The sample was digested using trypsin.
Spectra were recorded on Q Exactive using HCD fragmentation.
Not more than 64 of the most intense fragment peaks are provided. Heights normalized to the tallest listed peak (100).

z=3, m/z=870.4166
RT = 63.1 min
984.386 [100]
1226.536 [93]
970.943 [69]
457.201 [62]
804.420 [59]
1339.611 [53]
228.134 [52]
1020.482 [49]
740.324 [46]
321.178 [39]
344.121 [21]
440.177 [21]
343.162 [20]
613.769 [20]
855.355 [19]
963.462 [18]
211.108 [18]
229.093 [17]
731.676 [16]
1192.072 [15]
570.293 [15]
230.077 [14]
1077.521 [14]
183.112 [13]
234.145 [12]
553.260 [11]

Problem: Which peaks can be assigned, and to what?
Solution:
234.145 y2 +SK
321.178 y3 +S
740.324 y7
855.355 y8 +D
984.386 y9 +E
1226.536 y10 +K(gg)
613.769 y10(2+)
1339.611 y11 +L
970.943 y17(2+)
1020.482 y18(2+) +V
228.134 b2 +LN
457.201 b4 +ND
570.293 b5 +L
211.108 b2-NH3
440.177 b4-NH3
553.260 b5-NH3
804.420 b14-H2O(2+)
229.093 internal-NN
230.077 internal-ND
343.162 internal-NDL
344.121 internal-NND

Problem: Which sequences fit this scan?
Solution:
- LNNDLVGSTENLLK(gg)EDSC(cam)TASSK (confidence 0.99)

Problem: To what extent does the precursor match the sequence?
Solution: The calculated m/z comes out at 870.4168, for an error of -0.3 ppm.

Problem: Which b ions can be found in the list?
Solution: b2, b4 and b5.